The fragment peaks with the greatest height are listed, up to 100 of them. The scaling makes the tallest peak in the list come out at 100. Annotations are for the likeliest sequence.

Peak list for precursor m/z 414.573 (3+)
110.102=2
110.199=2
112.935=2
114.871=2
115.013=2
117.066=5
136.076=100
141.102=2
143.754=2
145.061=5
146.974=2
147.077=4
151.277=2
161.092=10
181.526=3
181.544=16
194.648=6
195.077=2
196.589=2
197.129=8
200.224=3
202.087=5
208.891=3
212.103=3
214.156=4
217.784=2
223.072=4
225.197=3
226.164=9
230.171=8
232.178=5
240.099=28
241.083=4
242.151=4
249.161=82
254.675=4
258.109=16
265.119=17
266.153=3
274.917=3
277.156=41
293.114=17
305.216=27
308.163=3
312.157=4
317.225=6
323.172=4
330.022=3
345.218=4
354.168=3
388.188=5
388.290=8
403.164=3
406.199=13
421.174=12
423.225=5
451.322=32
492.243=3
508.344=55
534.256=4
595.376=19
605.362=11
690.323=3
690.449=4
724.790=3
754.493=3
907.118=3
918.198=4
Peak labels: 117.066 internal-SG-CO, 136.076 immonium Y, 145.061 internal-SG, 214.156 internal-QL-CO, 226.164 y1(2+), 240.099 internal-EQ-H2O, 242.151 internal-QL, 249.161 a2, 254.675 y2(2+), 258.109 internal-EQ, 265.119 internal-YE-CO, 277.156 b2, 293.114 internal-YE, 305.216 whole tag, 388.188 b3-H2O, 403.164 internal-YEQ-H2O, 406.199 b3, 421.174 internal-YEQ, 451.322 y1, 508.344 y2, 534.256 b4, 595.376 y3, 690.449 y4-H2O
Peptide candidates: {"LYEQLSGK[+304.2071]": "confident"}
Modified residues: a TMTpro tag on K8 | Calculated mass: 1240.6988 Da | Matched intensity: 73% | Cleavages seen: 6 of 7 | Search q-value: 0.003 | Organism: Mus musculus | Observed mass: 1240.697 Da | Stretches of unproven order: L1-Y2

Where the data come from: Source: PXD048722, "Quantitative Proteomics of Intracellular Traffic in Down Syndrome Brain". The analysed material came from Mus musculus. Experimental condition: strain: Ts65Dn x B6C3F1 offspring; material: cerebral cortex synaptic fraction; extract: Triton-insoluble synaptic fraction. The digestion used trypsin. Recorded on Orbitrap Fusion.